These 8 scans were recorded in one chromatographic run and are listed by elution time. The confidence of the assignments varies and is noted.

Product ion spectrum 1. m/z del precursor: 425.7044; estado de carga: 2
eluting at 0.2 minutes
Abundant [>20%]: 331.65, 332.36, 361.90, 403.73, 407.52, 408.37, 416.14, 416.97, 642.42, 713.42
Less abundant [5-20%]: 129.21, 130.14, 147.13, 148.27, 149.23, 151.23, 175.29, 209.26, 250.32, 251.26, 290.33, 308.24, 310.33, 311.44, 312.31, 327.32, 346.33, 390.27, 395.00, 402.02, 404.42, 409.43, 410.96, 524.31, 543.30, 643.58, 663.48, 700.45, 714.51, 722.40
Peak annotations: nothing assigned
Rank 1: no confident match

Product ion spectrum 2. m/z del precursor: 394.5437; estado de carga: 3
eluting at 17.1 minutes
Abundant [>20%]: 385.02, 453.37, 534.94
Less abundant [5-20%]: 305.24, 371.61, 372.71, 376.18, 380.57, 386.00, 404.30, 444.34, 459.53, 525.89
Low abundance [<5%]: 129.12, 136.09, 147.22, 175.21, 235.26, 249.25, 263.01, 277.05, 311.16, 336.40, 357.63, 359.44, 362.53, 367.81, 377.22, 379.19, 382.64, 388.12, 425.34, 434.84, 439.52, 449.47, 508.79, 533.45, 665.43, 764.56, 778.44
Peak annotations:
147.22: y1+ +K
305.24: y3+ +TG
404.30: y4+ +V
533.45: y5+ +E
453.37: y8++ +RES
534.94: y9++ +Y
778.44: b6+
439.52: b7++ +V
129.12: y1-H2O+
525.89: y9-H2O++
249.25: a2+
136.09: imm Y
Rank 1: IYRESEVTGK (confidence 95%)
Error: +0.4 ppm

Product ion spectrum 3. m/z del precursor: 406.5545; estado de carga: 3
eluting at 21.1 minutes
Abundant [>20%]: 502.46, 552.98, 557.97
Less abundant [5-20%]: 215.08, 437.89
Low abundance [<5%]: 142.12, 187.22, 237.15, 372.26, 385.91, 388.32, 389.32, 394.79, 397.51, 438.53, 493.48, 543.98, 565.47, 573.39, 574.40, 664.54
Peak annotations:
437.89: y7++
502.46: y8++ +E
552.98: y9++ +T
215.08: b2+ +IT
493.48: y8-H2O++
543.98: y9-H2O++
187.22: a2+
Rank 1: ITEAREELTR (confidence 90%)
Error: +0.4 ppm; Source protein: ADP-ribosylation factor (A0A8W8MRV1); Protein positions: 100-109

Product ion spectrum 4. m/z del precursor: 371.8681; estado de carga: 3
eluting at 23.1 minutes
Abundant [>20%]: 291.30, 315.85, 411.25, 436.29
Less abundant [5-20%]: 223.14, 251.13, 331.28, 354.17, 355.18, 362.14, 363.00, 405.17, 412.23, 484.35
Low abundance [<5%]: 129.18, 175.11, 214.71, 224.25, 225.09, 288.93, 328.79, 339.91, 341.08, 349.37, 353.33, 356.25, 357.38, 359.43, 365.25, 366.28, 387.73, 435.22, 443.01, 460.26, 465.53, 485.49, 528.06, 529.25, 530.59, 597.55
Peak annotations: nothing assigned
Rank 1: not identified

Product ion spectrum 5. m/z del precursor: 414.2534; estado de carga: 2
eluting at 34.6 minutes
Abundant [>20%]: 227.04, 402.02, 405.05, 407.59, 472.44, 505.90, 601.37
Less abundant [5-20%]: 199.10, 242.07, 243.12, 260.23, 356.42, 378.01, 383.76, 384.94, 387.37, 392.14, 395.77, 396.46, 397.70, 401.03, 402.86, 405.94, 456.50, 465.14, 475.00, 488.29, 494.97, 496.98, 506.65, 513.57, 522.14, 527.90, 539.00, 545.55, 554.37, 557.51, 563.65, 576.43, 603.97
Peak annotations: nothing assigned
Rank 1: no reliable match

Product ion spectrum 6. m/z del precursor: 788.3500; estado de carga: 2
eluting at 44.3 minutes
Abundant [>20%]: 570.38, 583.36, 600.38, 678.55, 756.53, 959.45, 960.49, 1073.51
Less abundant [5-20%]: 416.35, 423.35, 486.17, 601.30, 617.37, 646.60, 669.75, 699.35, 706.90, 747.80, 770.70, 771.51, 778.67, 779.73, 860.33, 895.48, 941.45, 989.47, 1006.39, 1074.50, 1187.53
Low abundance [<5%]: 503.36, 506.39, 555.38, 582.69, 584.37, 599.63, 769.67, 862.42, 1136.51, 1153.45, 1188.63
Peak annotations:
423.35: y3+ +TM[Oxidation]R
570.38: y4+ +F
699.35: y5+ +E
862.42: y6+ +Y
959.45: y7+ +P
1073.51: y8+ +N
1187.53: y9+ +N
678.55: y11++ +PA
706.90: y12++ +G
503.36: b5+
617.37: b6+ +N
1006.39: b9+ +PYE
1153.45: b10+ +F
941.45: y7-H2O+
486.17: b5-NH3+
860.33: b8-NH3+
989.47: b9-NH3+
1136.51: b10-NH3+
960.49: y7+ iso1
1074.50: y8+ iso1
1188.63: y9+ iso1
Rank 1: YGPANNPYEFTM[Oxidation]R (confidence 99%)
Error: +1.9 ppm; Source protein: Uncharacterized protein (A0A8W8N0B3); Protein positions: 11-23

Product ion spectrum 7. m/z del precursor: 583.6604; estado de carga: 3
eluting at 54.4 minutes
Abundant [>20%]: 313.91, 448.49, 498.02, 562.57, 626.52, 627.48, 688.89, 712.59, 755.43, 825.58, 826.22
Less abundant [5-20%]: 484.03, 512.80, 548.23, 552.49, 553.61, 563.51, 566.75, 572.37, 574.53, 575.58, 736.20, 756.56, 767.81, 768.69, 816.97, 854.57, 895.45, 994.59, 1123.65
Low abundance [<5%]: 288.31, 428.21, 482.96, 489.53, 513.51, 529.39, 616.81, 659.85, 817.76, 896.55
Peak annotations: nothing assigned
Rank 1: no peptide assigned

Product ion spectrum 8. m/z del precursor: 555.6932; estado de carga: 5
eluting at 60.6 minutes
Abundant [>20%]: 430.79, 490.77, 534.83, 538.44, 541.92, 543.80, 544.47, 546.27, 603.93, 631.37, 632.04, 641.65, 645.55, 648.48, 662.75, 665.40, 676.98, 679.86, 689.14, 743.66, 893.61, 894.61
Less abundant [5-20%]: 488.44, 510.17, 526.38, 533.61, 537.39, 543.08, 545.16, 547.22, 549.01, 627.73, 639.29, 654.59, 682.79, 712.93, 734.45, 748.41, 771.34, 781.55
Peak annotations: nothing assigned
Rank 1: not identified

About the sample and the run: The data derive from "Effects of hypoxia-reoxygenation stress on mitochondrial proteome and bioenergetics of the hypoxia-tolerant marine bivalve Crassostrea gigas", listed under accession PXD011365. The sample was obtained from Magallana gigas. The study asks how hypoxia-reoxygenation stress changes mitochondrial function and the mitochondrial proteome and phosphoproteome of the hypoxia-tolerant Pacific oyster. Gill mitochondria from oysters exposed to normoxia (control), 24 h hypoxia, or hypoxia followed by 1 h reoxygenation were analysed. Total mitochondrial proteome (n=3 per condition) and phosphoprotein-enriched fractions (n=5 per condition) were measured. Sample conditions: material: gill mitochondria. Digestion protease: trypsin. Fragmentation | CID. MS2 resolution: low (0.5 m/z tolerance).